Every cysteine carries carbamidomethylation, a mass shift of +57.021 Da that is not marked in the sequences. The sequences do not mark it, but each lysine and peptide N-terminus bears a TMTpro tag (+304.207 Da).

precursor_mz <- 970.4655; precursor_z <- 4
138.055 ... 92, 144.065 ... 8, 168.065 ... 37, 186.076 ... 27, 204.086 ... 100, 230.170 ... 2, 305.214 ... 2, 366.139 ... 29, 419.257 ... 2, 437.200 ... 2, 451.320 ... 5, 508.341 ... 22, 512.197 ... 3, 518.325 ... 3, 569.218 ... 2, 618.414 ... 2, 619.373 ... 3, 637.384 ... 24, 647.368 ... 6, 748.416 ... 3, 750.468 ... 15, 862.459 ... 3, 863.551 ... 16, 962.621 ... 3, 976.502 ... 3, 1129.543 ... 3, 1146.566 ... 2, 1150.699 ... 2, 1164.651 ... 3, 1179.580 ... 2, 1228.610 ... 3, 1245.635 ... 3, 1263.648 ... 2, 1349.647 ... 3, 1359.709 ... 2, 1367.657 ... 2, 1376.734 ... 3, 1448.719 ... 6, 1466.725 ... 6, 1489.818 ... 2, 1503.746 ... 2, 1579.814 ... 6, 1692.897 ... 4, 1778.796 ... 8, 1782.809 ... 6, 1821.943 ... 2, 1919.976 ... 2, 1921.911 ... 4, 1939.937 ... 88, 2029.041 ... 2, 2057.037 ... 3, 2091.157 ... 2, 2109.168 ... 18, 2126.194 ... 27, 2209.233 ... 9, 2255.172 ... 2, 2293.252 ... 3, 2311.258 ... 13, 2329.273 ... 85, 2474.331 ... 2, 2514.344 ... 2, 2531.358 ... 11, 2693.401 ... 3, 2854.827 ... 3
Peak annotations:
* 138.055 = oxonium HexNAc fragment
* 144.065 = oxonium HexNAc fragment
* 168.065 = oxonium HexNAc-2H2O
* 186.076 = oxonium HexNAc-H2O
* 204.086 = oxonium HexNAc
* 305.214 = tag ion
* 366.139 = oxonium HexHexNAc
* 419.257 = b1+
* 451.320 = y1+
* 508.341 = y2+
* 512.197 = oxonium HexHexNAcFuc
* 518.325 = b2+
* 619.373 = a3+
* 637.384 = y3+
* 647.368 = b3+
* 748.416 = b4+
* 750.468 = y4+
* 862.459 = b5+
* 863.551 = y5+
* 962.621 = y6+
* 976.502 = b6+
* 1146.566 = b8-H2O+
* 1150.699 = y8+
* 1245.635 = b9-H2O+
* 1263.648 = b9+
* 1359.709 = b10-NH3+
* 1376.734 = b10+
* 1489.818 = b11+
* 2126.194 = Y0+
* 2329.273 = Y1+
Leading candidate: NVETNNSTVLIEGK, glycosylated (about 1753 Da of glycan, composition uncertain) (very likely, 90%)
Precursor neutral mass: 3877.833 Da

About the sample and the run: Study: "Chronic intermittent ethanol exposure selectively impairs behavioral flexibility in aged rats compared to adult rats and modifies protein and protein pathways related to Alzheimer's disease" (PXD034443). This one is from Rattus norvegicus. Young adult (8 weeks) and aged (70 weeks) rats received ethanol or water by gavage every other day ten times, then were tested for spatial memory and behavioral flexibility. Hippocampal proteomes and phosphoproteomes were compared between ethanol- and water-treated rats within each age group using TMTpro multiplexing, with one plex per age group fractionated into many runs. Experimental condition: material: hippocampus; time: aged (70 weeks old at start); tmt mix: ethanol gavage and water gavage rats; fraction: 20. Peptides were produced with trypsin as the protease. Data acquired on Q Exactive HF.